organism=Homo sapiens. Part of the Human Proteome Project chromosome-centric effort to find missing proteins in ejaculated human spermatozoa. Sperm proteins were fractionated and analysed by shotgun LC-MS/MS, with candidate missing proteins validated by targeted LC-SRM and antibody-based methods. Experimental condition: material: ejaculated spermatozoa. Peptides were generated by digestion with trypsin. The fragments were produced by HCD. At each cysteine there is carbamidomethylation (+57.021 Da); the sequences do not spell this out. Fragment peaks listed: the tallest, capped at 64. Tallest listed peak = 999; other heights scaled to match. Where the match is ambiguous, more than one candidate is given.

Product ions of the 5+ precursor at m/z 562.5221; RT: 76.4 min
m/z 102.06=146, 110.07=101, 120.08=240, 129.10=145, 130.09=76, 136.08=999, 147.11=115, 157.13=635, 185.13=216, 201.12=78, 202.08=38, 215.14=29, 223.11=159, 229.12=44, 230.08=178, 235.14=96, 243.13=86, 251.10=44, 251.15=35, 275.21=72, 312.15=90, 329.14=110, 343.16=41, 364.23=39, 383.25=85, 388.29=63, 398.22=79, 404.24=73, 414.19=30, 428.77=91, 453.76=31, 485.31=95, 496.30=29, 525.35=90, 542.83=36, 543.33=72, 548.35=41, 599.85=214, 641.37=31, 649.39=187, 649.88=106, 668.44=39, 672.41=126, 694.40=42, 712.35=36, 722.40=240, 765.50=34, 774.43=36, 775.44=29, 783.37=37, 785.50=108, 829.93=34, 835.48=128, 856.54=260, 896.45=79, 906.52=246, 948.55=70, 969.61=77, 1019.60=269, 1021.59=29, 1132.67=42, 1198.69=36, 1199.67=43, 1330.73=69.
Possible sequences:
- AIIIHPNFILESYVNDIALFHLKK (secure, 99%)
Modified residues: none | Chemical formula: C135H210N32O33 | Calculated monoisotopic mass: 2807.5738 Da | Error: +0.1 ppm | Matched intensity: 84% | Backbone bonds with an ion: 18 of 23 | Species: Homo sapiens | Observed mass: 2807.574 Da | Order not shown by the fragments: A1-I2, P6-F8, S12-Y13
Peaks accounted for: Y immonium (136.08), a2 (157.13), b9 (1019.60), y7 (856.54), b8 (906.52), y12-17^2 (722.40), F immonium (120.08), b2 (185.13), y10^2 (599.85), y11^2 (649.39), internal ND (230.08), internal SY-28 (223.11), E immonium (102.06), y1-18 (129.10), y5 (672.41), y1 (147.11), internal VND (329.14), y6 (785.50), H immonium (110.07), y8^2 (485.31), y7^2 (428.77), y4 (525.35), internal LE (243.13), internal LFH (398.22), internal DI-28 (201.12), y8 (969.61), y1-17 (130.09), y2 (275.21), b12-18 (1330.73), y3 (388.29), internal DI (229.12), internal SY (251.10), y20^2 (1199.67), b10 (1132.67), b5 (548.35), internal NDI (343.16), internal IIH (364.23), internal ND-28 (202.08), y10 (1198.69), y9^2 (542.83), y13^2 (774.43), internal IH (251.15), b8^2 (453.76), internal NDIA (414.19), internal LE-28 (215.14)